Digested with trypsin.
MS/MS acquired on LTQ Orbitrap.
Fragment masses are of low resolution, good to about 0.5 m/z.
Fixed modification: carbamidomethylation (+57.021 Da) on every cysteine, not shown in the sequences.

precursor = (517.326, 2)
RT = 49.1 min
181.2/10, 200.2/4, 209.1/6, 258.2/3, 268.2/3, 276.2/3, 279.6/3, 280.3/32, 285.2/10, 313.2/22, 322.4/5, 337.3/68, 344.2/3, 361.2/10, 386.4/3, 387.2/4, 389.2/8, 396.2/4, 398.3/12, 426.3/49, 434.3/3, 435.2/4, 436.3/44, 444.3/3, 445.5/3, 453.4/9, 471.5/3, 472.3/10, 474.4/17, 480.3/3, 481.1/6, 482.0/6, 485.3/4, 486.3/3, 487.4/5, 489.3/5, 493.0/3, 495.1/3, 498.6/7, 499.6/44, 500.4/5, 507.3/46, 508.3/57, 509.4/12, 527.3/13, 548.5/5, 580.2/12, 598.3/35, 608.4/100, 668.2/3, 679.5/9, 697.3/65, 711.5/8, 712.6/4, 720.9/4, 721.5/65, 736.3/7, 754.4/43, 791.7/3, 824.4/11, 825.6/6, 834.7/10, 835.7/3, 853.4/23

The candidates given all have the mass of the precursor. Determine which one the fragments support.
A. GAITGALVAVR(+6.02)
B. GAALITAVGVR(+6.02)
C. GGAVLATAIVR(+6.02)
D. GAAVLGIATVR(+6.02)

Candidate B. Counting the matched b and y ions gives 6 for A, 18 for B, 6 for C and 7 for D.

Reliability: confident, 99%
Fragment annotation: y6 = 608.4; y3 = 337.3; y7 = 721.5; b8 = 697.3; prec-H2O²⁺ = 508.3; b5 = 426.3; y5 = 507.3; y4 = 436.3; b9 = 754.4; b7 = 598.3; y2 = 280.3; b4 = 313.2; b6 = 527.3; a5 = 398.3; y8 = 834.7; y1 = 181.2; a4 = 285.2; y7²⁺ = 361.2; y9²⁺ = 453.4; b8-H2O = 679.5; b3 = 200.2; y8 13C = 835.7